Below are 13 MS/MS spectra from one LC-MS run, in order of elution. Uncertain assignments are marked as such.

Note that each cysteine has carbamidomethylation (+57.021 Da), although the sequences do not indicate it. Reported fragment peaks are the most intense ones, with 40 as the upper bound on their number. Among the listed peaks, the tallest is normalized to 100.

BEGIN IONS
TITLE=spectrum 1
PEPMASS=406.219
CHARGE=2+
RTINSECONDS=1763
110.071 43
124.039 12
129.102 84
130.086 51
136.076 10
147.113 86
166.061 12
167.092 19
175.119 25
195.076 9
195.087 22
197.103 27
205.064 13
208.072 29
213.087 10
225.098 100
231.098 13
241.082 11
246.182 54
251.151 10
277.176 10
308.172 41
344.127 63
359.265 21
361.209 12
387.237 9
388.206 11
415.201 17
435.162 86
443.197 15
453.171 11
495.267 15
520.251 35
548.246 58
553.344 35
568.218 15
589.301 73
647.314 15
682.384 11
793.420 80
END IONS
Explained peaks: 147.11 (y1 +K) | 246.18 (y2 +V) | 359.27 (y3 +L) | 553.34 (y5 +GH) | 277.18 (y5++) | 682.38 (y6 +E) | 453.17 (b4) | 129.10 (y1-H2O) | 130.09 (y1-NH3) | 241.08 (b2-H2O) | 435.16 (b4-H2O) | 548.25 (b5-H2O) | 647.31 (b6-H2O) | 231.10 (a2) | 308.17 (int. GHL) | 110.07 (H immonium)
Rank 1: EEGHLVK (0.99)
Modified residues: none; Bond coverage: 5 of 6; Observed mass: 810.423 Da; Order not shown by the fragments: G3-H4

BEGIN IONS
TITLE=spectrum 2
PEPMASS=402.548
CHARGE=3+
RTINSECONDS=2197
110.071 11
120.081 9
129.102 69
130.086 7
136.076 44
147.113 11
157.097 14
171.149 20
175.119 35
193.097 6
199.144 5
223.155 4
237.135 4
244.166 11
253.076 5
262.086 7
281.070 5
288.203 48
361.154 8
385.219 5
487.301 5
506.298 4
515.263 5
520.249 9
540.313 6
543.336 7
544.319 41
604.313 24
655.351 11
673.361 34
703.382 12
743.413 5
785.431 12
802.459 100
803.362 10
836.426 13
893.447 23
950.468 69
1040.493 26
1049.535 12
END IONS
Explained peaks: 175.12 (y1 +R) | 487.30 (y4 +SKP) | 544.32 (y5 +G) | 673.36 (y6 +E) | 836.43 (y7 +Y) | 893.45 (y8 +G) | 950.47 (y9 +G) | 1049.54 (y10 +V) | 157.10 (b2 +GV) | 655.35 (y6-H2O) | 515.26 (b6-H2O) | 129.10 (a2) | 171.15 (int. VV-CO) | 199.14 (int. VV) | 136.08 (Y immonium)
Rank 1: GVVGGYEGSKPR (0.99)
Modified residues: none; Bond coverage: 8 of 11; Observed mass: 1204.622 Da; Order not shown by the fragments: G1-V2, S9-P11

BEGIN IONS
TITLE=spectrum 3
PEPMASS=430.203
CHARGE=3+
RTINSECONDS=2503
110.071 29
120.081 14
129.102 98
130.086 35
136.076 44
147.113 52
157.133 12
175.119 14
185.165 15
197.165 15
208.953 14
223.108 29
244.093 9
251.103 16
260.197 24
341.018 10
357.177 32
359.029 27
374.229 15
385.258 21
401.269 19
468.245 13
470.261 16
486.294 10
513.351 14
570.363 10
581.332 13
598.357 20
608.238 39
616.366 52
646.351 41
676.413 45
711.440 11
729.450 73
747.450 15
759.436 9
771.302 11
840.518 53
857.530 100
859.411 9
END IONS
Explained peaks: 147.11 (y1 +K) | 260.20 (y2 +L) | 486.29 (y4 +PE) | 129.10 (y1-H2O) | 130.09 (y1-NH3) | 251.10 (a2) | 110.07 (H immonium) | 136.08 (Y immonium)
Rank 1: DYSHHYPELK (0.90)
Modified residues: none; Bond coverage: 3 of 9; Observed mass: 1287.587 Da; Order not shown by the fragments: D1-Y6, P7-E8

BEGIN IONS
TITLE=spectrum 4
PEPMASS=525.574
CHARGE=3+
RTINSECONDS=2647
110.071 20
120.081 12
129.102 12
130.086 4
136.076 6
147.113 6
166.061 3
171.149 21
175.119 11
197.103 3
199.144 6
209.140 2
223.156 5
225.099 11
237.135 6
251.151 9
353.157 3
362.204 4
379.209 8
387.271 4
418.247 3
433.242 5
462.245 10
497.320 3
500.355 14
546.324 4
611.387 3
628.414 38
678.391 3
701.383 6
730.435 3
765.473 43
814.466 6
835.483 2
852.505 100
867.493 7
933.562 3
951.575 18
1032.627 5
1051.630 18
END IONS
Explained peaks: 147.11 (y1 +K) | 362.20 (y4 +SGA) | 433.24 (y5 +A) | 546.32 (y6 +L) | 129.10 (y1-H2O) | 130.09 (y1-NH3) | 110.07 (H immonium) | 120.08 (F immonium)
Rank 1: FDAHNEDEALASGAK (0.90)
Modified residues: none; Bond coverage: 4 of 14; Observed mass: 1573.700 Da; Order not shown by the fragments: F1-A9, S12-A14

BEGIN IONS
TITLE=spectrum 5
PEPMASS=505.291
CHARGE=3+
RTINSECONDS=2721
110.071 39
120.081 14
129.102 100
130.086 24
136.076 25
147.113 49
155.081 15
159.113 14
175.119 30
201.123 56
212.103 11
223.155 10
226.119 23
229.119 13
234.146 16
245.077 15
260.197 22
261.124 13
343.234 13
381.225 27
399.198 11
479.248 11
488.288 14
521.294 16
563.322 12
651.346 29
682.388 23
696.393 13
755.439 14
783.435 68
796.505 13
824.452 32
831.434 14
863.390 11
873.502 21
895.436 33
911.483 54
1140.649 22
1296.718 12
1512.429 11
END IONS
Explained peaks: 147.11 (y1 +K) | 260.20 (y2 +I) | 873.50 (y8) | 129.10 (y1-H2O) | 130.09 (y1-NH3) | 1296.72 (y12-H2O)
Rank 1: AKEQAIADKVEAIK (0.60)
Observed mass: 1512.851 Da

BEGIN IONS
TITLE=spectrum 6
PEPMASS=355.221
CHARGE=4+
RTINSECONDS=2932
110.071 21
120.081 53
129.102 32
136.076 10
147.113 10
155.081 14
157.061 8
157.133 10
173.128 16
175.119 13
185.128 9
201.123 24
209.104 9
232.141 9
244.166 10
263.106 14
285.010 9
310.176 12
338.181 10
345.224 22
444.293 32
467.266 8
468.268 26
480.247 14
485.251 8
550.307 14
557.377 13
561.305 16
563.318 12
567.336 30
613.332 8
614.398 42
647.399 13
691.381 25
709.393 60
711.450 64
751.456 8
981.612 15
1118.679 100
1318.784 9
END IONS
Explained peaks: 175.12 (y1 +R) | 232.14 (y2 +G) | 345.22 (y3 +I) | 444.29 (y4 +V) | 557.38 (y5 +I) | 614.40 (y6 +G) | 711.45 (y7 +P) | 981.61 (y10 +AAK) | 1118.68 (y11 +H) | 1318.78 (y13 +SI) | 155.08 (int. PG) | 173.13 (int. SI-CO) | 201.12 (int. SI) | 209.10 (int. HA) | 338.18 (int. SIH) | 110.07 (H immonium)
Rank 1: VSIHAAKPGIVIGR (0.99)
Modified residues: none; Bond coverage: 10 of 13; Observed mass: 1416.855 Da; Order not shown by the fragments: S2-I3, A5-K7

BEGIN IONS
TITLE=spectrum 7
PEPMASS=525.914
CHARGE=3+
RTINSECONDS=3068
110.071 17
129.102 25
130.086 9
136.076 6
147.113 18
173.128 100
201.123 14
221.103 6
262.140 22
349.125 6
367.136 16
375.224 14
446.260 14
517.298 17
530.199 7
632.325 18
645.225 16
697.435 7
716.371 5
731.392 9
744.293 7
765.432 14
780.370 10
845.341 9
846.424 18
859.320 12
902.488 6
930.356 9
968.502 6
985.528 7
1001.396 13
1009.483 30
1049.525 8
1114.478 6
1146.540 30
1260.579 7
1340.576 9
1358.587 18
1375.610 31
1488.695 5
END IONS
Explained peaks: 147.11 (y1 +K) | 262.14 (y2 +D) | 375.22 (y3 +L) | 446.26 (y4 +A) | 517.30 (y5 +A) | 632.33 (y6 +D) | 731.39 (y7 +V) | 846.42 (y8 +D) | 1009.48 (y9 +Y) | 1146.54 (y10 +H) | 1260.58 (y11 +N) | 1375.61 (y12 +D) | 1488.70 (y13 +L) | 201.12 (b2 +SL) | 845.34 (b7) | 129.10 (y1-H2O) | 130.09 (y1-NH3) | 1358.59 (y12-NH3) | 173.13 (a2) | 367.14 (int. DNH) | 530.20 (int. DNHY) | 110.07 (H immonium) | 136.08 (Y immonium)
Rank 1: SLDNHYDVDAALDK (0.99)
Modified residues: none; Bond coverage: 13 of 13; Observed mass: 1574.720 Da; Order not shown by the fragments: none

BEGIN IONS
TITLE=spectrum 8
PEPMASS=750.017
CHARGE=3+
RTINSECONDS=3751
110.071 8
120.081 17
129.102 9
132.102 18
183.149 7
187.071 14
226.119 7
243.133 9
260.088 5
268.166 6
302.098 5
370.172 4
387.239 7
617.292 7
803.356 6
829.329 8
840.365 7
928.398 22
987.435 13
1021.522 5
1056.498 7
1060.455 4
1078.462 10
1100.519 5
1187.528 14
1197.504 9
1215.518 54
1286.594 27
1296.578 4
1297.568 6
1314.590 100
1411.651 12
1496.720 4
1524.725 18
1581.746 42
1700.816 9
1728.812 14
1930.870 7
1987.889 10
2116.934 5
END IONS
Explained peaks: 132.10 (y1 +L) | 1078.46 (b10) | 1215.52 (b11 +H) | 1314.59 (b12 +V) | 1411.65 (b13 +P) | 1524.73 (b14 +I) | 1581.75 (b15 +G) | 1728.81 (b16 +F) | 1930.87 (b18 +SD) | 1987.89 (b19 +G) | 2116.93 (b20 +E) | 243.13 (y2-H2O) | 370.17 (b4-NH3) | 1060.46 (b10-H2O) | 1197.50 (b11-H2O) | 1296.58 (b12-H2O) | 1297.57 (b12-NH3) | 1187.53 (a11) | 1286.59 (a12) | 1496.72 (a14) | 1700.82 (a16) | 187.07 (int. DA) | 260.09 (int. SDG) | 268.17 (int. PIG) | 302.10 (int. DGE) | 617.29 (int. PIGFSD) | 110.07 (H immonium) | 120.08 (F immonium)
Rank 1: SGNKPFCDATHVPIGFSDGEL (0.99)
Modified residues: only the fixed ones; Bond coverage: 10 of 20; Observed mass: 2247.029 Da; Order not shown by the fragments: S1-T10, S17-D18

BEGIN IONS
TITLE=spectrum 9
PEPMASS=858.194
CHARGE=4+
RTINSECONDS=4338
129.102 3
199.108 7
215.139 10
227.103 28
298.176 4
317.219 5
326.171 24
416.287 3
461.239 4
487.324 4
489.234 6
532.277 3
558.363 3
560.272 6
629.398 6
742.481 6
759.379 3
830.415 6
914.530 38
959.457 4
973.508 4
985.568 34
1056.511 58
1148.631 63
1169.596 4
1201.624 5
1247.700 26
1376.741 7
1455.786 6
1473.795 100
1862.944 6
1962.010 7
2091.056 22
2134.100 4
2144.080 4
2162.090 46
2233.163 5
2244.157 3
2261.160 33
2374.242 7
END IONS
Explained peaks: 759.38 (y7) | 830.42 (y8 +A) | 959.46 (y9 +E) | 1056.51 (y10 +P) | 1169.60 (y11 +I) | 1862.94 (b18) | 1962.01 (b19 +V) | 2091.06 (b20 +E) | 2162.09 (b21 +A) | 2261.16 (b22 +V) | 2374.24 (b23 +I) | 129.10 (y1-H2O) | 2144.08 (b21-H2O) | 2134.10 (a21) | 2233.16 (a22)
Rank 1: KLANDIGCELAGVLVGHDVEAVIPEAFAHGAEK (0.90)
Modified residues: only the fixed ones; Bond coverage: 9 of 32; Observed mass: 3428.747 Da; Order not shown by the fragments: K1-D18, F27-K33

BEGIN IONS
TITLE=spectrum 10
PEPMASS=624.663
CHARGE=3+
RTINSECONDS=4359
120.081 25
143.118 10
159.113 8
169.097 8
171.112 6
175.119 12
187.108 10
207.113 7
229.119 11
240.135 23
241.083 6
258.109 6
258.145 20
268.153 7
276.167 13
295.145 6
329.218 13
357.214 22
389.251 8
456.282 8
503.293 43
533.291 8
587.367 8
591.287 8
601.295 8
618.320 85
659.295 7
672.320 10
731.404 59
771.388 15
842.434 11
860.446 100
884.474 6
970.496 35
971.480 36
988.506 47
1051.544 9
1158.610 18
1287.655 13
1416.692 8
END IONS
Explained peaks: 175.12 (y1 +R) | 276.17 (y2 +T) | 389.25 (y3 +L) | 503.29 (y4 +N) | 618.32 (y5 +D) | 731.40 (y6 +I) | 860.45 (y7 +E) | 988.51 (y8 +Q) | 1158.61 (y10 +GL) | 1287.66 (y11 +E) | 1416.69 (y12 +E) | 187.11 (b2 +VS) | 258.15 (b3 +A) | 357.21 (b4 +V) | 456.28 (b5 +V) | 771.39 (b8 +EEG) | 884.47 (b9 +L) | 601.30 (y5-NH3) | 842.43 (y7-H2O) | 970.50 (y8-H2O) | 971.48 (y8-NH3) | 169.10 (b2-H2O) | 240.14 (b3-H2O) | 159.11 (a2) | 329.22 (a4) | 143.12 (int. AV-CO) | 171.11 (int. AV) | 229.12 (int. VE) | 258.11 (int. QE)
Rank 1: VSAVVEEGLQEIDNLTR (0.99)
Modified residues: none; Bond coverage: 15 of 16; Observed mass: 1870.967 Da; Order not shown by the fragments: V1-S2

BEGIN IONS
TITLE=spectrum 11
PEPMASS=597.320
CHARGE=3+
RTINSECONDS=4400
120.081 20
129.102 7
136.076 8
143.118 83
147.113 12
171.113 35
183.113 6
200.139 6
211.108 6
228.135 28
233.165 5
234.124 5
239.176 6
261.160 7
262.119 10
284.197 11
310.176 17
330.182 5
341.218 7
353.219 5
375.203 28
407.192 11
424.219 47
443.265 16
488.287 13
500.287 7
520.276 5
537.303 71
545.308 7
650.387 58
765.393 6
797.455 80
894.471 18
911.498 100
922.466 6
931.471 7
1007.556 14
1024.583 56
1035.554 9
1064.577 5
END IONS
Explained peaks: 147.11 (y1 +K) | 931.47 (y8) | 129.10 (y1-H2O) | 200.14 (y2-H2O) | 120.08 (F immonium)
Rank 1: AWEFILVEDQEVLAK (0.60)
Observed mass: 1788.938 Da

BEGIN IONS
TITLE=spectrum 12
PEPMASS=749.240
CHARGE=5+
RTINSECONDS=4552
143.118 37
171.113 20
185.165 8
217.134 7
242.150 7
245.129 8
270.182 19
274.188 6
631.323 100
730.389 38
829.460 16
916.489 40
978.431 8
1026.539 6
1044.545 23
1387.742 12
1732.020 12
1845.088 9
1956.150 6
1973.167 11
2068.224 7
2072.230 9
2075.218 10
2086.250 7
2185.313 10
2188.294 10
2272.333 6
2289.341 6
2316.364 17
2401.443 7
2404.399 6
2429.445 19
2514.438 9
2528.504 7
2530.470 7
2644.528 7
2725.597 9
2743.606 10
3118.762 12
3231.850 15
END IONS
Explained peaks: 274.19 (y2 +VR) | 631.32 (y5 +PME) | 730.39 (y6 +V) | 829.46 (y7 +V) | 916.49 (y8 +S) | 1044.55 (y9 +Q) | 1387.74 (y12 +PFV) | 3118.76 (y28) | 3231.85 (y29 +L) | 171.11 (b2 +GI) | 270.18 (b3 +V) | 1026.54 (y9-H2O) | 143.12 (a2) | 217.13 (int. PF-CO) | 242.15 (int. LQ) | 245.13 (int. PF)
Rank 1: GIVLQLGAVRPIVLTEGLHFKIPFVQSVVPMEVR (0.90)
Modified residues: none; Bond coverage: 11 of 33; Observed mass: 3741.164 Da; Order not shown by the fragments: G1-I2, L4-Q5, G7-I22, P23-V25, P30-E32, V33-R34

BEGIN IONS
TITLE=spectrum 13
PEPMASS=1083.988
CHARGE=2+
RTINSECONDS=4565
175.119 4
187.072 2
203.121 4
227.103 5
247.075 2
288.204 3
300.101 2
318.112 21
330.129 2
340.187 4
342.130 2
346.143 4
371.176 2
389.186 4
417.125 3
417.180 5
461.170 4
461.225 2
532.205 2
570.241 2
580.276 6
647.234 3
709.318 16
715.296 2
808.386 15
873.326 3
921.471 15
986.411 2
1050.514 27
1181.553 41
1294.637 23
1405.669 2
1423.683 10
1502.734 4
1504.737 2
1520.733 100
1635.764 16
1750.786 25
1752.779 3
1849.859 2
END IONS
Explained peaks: 175.12 (y1 +R) | 288.20 (y2 +I) | 1181.55 (y9) | 1294.64 (y10 +L) | 1423.68 (y11 +E) | 1520.73 (y12 +P) | 1635.76 (y13 +D) | 1750.79 (y14 +D) | 1849.86 (y15 +V) | 187.07 (b2 +AD) | 318.11 (b3 +M) | 417.18 (b4 +V) | 532.21 (b5 +D) | 647.23 (b6 +D) | 873.33 (b8 +PE) | 986.41 (b9 +L) | 1405.67 (y11-H2O) | 1502.73 (y12-H2O) | 300.10 (b3-H2O) | 389.19 (a4) | 227.10 (int. PE) | 247.08 (int. DM) | 330.13 (int. VDD) | 340.19 (int. PEL) | 342.13 (int. DPE) | 346.14 (int. DMV) | 461.17 (int. DMVD)
Rank 1: ADMVDDPELM[Oxidation]ELVEM[Oxidation]EIR (0.99)
Modified residues: oxidation on M10 and oxidation on M15; Bond coverage: 10 of 17; Observed mass: 2165.961 Da; Order not shown by the fragments: A1-D2, M10-E16

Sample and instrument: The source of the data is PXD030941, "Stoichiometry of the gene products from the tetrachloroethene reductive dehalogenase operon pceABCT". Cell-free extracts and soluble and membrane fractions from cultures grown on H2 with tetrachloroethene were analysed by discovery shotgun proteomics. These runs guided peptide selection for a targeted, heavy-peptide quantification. Digested with trypsin. Measured on Orbitrap Exploris 480.